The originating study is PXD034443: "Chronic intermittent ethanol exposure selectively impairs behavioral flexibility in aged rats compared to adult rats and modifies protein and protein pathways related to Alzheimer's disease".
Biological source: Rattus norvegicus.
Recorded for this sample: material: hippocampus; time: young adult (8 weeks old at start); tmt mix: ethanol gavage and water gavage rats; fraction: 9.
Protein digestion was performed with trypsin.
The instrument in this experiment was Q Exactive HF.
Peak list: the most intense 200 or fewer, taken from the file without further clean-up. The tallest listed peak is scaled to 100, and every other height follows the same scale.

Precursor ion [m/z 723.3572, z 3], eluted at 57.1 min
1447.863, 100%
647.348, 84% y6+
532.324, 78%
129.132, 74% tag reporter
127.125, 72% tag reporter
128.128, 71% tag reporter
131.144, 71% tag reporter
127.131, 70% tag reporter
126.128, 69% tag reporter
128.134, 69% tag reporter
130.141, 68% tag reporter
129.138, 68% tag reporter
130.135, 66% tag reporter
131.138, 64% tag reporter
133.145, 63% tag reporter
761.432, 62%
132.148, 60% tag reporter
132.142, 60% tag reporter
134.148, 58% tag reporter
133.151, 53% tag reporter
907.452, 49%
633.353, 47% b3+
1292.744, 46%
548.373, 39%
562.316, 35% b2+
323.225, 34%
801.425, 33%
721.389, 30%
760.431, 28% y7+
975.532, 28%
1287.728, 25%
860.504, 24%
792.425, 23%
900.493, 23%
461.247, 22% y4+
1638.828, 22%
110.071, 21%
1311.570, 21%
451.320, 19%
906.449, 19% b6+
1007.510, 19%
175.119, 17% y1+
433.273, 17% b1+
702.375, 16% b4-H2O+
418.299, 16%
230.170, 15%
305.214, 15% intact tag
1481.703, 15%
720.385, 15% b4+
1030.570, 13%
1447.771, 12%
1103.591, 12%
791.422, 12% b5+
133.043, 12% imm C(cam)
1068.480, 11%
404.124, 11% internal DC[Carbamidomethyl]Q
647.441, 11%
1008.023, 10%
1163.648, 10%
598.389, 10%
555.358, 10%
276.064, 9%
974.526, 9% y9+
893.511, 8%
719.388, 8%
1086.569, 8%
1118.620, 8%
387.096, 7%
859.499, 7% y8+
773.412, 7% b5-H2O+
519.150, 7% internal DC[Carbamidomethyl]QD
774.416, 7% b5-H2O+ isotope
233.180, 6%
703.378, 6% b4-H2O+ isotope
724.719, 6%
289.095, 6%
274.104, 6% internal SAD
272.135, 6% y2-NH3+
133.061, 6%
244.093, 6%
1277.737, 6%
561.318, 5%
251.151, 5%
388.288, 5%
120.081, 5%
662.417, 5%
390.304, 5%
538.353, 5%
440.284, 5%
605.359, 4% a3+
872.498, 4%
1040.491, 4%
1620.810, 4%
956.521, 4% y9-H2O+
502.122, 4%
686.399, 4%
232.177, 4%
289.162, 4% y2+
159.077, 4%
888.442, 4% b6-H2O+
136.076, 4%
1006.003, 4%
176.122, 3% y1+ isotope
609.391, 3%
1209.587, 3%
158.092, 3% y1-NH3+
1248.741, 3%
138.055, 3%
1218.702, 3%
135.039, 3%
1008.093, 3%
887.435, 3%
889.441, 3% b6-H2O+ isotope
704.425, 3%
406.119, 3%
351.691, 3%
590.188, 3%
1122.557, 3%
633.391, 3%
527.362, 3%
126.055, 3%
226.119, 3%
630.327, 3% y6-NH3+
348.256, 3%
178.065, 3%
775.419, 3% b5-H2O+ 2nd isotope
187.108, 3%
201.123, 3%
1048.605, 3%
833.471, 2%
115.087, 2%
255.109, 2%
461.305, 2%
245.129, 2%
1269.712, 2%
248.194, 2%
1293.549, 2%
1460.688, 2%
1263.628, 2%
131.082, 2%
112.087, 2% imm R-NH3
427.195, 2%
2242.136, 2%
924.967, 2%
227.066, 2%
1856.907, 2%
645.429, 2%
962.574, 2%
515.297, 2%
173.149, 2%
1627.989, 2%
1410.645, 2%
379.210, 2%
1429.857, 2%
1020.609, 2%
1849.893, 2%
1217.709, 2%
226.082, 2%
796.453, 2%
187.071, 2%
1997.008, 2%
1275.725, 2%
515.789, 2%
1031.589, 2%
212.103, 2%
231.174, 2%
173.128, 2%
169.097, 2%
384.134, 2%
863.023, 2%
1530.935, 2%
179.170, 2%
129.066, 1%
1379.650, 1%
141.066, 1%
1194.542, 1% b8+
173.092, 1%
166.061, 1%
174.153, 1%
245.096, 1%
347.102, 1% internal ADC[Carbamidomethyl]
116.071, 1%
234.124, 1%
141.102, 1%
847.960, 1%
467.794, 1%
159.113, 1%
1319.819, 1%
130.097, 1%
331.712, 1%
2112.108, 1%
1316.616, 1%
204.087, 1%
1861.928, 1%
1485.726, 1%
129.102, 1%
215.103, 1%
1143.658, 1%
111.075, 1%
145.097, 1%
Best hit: [TMTpro]-QEASADC[Carbamidomethyl]QDVISVTANR
Probability: 0.99
Close rivals: none in contention
Theoretical neutral mass: 2167.0500 Da | Intensity explained: 56% | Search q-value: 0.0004 | Order not shown by the fragments: C7-Q8, S12-V13, T14-A15